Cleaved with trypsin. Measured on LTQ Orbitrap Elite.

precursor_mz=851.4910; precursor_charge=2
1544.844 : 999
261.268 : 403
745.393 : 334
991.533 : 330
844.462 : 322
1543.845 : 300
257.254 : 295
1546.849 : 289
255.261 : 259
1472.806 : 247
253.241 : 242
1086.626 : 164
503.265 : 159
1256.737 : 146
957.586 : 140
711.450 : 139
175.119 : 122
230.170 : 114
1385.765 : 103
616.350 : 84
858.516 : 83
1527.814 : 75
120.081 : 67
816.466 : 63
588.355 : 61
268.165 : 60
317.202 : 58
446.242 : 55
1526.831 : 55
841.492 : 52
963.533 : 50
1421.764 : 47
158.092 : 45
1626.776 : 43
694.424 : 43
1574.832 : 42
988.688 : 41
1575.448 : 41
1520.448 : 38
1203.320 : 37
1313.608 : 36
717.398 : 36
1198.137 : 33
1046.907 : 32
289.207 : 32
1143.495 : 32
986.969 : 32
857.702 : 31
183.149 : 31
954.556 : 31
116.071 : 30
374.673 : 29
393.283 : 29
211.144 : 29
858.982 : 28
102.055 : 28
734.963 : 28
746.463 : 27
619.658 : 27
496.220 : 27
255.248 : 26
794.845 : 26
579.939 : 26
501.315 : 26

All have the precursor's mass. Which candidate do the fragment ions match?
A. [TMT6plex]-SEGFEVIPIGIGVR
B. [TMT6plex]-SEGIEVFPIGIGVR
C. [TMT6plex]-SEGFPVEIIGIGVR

B.

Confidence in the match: 0.99
Peak identities: E immonium at 102.055; F immonium at 120.081; y1-NH3 at 158.092; y1 at 175.119; tag ion at 230.170; PIG internal at 268.165; a1 at 289.207; b1 at 317.202; b2 at 446.242; y5 at 501.315; b3 at 503.265; a4 at 588.355; b4 at 616.350; y7-NH3 at 694.424; y7 at 711.450; a5 at 717.398; b5 at 745.393; a6 at 816.466; y8-NH3 at 841.492; b6 at 844.462; y8 at 858.516; y9 at 957.586; a7 at 963.533; b7 at 991.533; y10 at 1086.626; y12 at 1256.737; y13 at 1385.765